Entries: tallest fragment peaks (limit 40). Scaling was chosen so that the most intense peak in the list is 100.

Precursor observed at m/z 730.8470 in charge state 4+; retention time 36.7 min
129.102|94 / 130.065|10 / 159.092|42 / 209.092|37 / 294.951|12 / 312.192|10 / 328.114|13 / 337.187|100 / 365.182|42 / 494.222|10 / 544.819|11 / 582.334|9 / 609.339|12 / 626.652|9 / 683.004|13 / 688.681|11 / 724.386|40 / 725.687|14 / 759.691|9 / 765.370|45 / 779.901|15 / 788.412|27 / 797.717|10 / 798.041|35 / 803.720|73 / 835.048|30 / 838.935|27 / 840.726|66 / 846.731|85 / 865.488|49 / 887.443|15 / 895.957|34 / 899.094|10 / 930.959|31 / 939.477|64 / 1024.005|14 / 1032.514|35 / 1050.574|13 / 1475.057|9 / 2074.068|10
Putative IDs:
#1 EPGVEDTEWSNTQTEEAIQTRSRTR	0.90
Modifications: none | Elemental formula: C119H190N38O48 | Error: -0.2 ppm | Intensity explained: 57% | Protein match: Serine/threonine-protein kinase VRK1 (VRK1, Q99986) | Residues: 367-391
Annotated peaks:
mz,ion
159.09,imm W
209.09,b2-H2O
365.18,b4-H2O
494.22,b5-H2O
544.82,y9²⁺
609.34,y10²⁺
626.65,y16³⁺
688.68,y17³⁺
724.39,y12²⁺
765.37,y19³⁺
779.90,y13-NH3²⁺
788.41,y13²⁺
803.72,y20³⁺
838.94,y14²⁺
846.73,y21³⁺
887.44,y15-NH3²⁺
895.96,y15²⁺
930.96,y16-NH3²⁺
939.48,y16²⁺
1024.01,y17-NH3²⁺
1032.51,y17²⁺

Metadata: Species: Homo sapiens. Peptides were produced with trypsin as the protease. MS/MS fragmentation: HCD.